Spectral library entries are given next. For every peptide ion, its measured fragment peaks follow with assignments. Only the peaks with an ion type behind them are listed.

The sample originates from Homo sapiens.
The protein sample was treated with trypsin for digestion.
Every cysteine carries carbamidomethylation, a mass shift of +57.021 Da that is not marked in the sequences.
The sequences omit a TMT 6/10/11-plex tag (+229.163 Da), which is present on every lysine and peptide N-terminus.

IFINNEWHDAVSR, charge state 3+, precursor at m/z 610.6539
102.055 / 317 E immonium, 110.072 / 999 H immonium, 112.087 / 50 R-17 immonium, 120.081 / 167 F immonium, 158.092 / 46 y1-17, 159.092 / 871 W immonium, 175.119 / 292 y1, 187.070 / 34 int(DA)
230.170 / 661 whole tag, 245.124 / 115 y2-17, 253.094 / 208 int(HD), 262.151 / 124 y2, 315.260 / 219 a1, 342.673 / 41 y6(2+), 343.254 / 602 b1, 344.194 / 34 y3-17
361.221 / 54 y3, 432.256 / 703 y4, 462.330 / 49 a2, 490.322 / 769 b2, 529.275 / 36 y5-18, 530.255 / 46 y5-17, 547.282 / 482 y5, 575.418 / 41 a3
603.404 / 404 b3, 667.318 / 38 y6-17, 684.343 / 573 y6, 717.449 / 483 b4, 803.496 / 66 a5, 831.492 / 349 b5, 870.424 / 227 y7, 932.534 / 182 a6
943.512 / 39 b6-17, 960.541 / 233 b6
Confidence in the match: confident

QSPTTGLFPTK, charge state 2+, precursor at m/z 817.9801
230.170 / 752 whole tag, 330.233 / 140 a1, 358.227 / 262 b1, 376.272 / 346 y1, 445.261 / 211 b2, 574.378 / 999 y3, 721.443 / 242 y4, 914.514 / 189 b7
Confidence in the match: confident

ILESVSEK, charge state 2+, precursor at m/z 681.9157
230.170 / 999 whole tag, 315.260 / 284 a1, 343.254 / 316 b1, 376.275 / 237 y1, 428.341 / 20 a2, 456.338 / 156 b2, 505.319 / 63 y2, 557.385 / 32 a3
585.380 / 171 b3, 592.350 / 204 y3, 654.399 / 17 b4-18, 672.414 / 175 b4, 691.419 / 70 y4, 743.491 / 18 a5, 753.474 / 27 b5-18, 771.486 / 102 b5
778.450 / 139 y5, 858.512 / 30 b6, 907.489 / 114 y6, 969.547 / 17 b7-18, 1020.581 / 207 y7
Confidence in the match: confident

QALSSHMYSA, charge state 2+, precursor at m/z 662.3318
104.053 / 22 M immonium, 110.072 / 999 H immonium, 136.076 / 33 Y immonium, 159.076 / 20 y2-18, 177.086 / 20 y2, 230.171 / 146 whole tag, 358.227 / 81 b1, 418.234 / 27 b6-18(2+)
427.242 / 23 b6(2+), 429.266 / 85 b2, 542.350 / 114 b3, 611.373 / 84 b4-18, 629.380 / 193 b4, 688.418 / 67 a5, 698.402 / 256 b5-18, 716.413 / 470 b5
853.470 / 32 b6
Confidence in the match: confident

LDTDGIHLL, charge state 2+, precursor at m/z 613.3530
110.072 / 999 H immonium, 223.155 / 93 int(IH-28), 230.170 / 44 whole tag, 251.150 / 77 int(IH), 343.255 / 30 b1, 382.246 / 30 y3, 458.281 / 76 b2, 559.331 / 29 b3
674.355 / 144 b4, 731.377 / 396 b5, 816.467 / 228 a6, 844.460 / 333 b6
Confidence in the match: confident

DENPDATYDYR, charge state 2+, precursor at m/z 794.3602
136.076 / 110 Y immonium, 158.092 / 52 y1-17, 175.119 / 91 y1, 230.170 / 87 whole tag, 321.156 / 83 y2-17, 338.182 / 999 y2, 345.196 / 180 b1, 474.240 / 117 b2
588.283 / 124 b3, 788.358 / 216 y6, 800.363 / 197 b5, 871.399 / 76 b6
Confidence in the match: confident